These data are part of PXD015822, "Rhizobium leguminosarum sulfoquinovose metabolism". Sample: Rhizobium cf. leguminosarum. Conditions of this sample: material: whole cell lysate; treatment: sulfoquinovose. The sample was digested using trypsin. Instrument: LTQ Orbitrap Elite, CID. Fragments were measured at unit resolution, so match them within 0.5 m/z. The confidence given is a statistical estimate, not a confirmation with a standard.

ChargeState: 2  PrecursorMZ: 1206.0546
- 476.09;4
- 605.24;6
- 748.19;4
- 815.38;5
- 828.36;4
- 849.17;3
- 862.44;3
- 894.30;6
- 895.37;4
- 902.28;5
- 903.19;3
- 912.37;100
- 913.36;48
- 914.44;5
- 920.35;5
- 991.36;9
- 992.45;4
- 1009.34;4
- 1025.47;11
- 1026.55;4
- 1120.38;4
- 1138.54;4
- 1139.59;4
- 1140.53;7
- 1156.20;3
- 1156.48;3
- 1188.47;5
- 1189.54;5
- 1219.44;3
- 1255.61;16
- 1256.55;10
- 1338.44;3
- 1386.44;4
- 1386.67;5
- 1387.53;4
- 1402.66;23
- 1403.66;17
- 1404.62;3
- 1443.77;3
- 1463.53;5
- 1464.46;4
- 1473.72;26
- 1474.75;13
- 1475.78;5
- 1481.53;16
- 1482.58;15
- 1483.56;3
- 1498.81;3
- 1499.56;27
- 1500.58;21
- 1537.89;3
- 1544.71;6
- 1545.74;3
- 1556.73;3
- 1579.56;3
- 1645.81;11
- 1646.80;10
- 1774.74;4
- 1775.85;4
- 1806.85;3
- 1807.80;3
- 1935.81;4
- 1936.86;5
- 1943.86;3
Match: ESFSWETAAFDDLPPIEAGSNK, probability 99%
Mods: none
Molecular formula: C108H155N25O38
Calculated mass: 2410.0965 Da
Share of listed intensity explained: 82%
Bond coverage: 12 of 21
Neutral mass: 2410.095 Da
Stretches of unproven order: E1-W5, P15-I16, A18-K22
Peak assignments: y5+ (476.09); y6+ (605.24); b6-H2O+ (748.19); y8+ (815.38); b7-H2O+ (849.17); y9+ (912.37); y9+ isotope (913.36); b8-H2O+ (920.35); b9-H2O+ (991.36); b9-H2O+ isotope (992.45); b9+ (1009.34); y10+ (1025.47); y10+ isotope (1026.55); b10-H2O+ (1138.54); y11+ (1140.53); b10+ (1156.48); y12+ (1255.61); y12+ isotope (1256.55); b12+ (1386.44); y13+ (1402.66); y13+ isotope (1403.66); y14+ (1473.72); y14+ isotope (1474.75); b13-H2O+ (1481.53); b13-H2O+ isotope (1482.58); b13+ (1499.56); b13+ isotope (1500.58); y15+ (1544.71); y15+ isotope (1545.74); y16+ (1645.81); y16+ isotope (1646.80); y17+ (1774.74); y17+ isotope (1775.85); b16+ (1806.85); b16+ isotope (1807.80); b17+ (1935.81); b17+ isotope (1936.86); y18-NH3+ (1943.86)